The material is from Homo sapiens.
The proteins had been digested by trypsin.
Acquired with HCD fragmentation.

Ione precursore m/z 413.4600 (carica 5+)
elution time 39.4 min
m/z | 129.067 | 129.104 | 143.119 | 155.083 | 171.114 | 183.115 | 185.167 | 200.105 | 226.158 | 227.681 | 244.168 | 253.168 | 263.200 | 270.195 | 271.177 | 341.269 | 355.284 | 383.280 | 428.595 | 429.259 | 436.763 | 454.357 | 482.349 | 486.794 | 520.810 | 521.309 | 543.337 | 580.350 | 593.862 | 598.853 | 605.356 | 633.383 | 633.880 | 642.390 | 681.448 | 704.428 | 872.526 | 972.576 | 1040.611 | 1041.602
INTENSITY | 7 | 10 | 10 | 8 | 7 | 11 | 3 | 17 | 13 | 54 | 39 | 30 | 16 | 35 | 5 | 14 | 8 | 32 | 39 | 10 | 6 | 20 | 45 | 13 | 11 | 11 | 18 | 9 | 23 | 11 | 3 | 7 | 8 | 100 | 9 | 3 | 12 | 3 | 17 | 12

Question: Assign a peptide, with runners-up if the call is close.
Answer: LRLVAGAVPTLHRVPAPAPK (near certain, 99%)

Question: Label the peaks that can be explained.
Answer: 642.390 y12²⁺; 482.349 b4; 244.168 y2; 428.595 y12³⁺; 270.195 b2; 383.280 b3; 253.168 b2-NH3; 593.862 y11²⁺; 454.357 a4; 543.337 y10²⁺; 200.105 internal-AGA; 226.158 y2-H2O; 486.794 y9²⁺; 143.119 internal-VA-CO; 129.104 y1-H2O; 580.350 y6; 681.448 b7; 633.880 y12-NH3²⁺; 355.284 a3; 171.114 internal-VA; 633.383 y12-H2O²⁺; 129.067 internal-AG; 972.576 y9; 605.356 internal-PTLHR; 704.428 internal-PTLHRV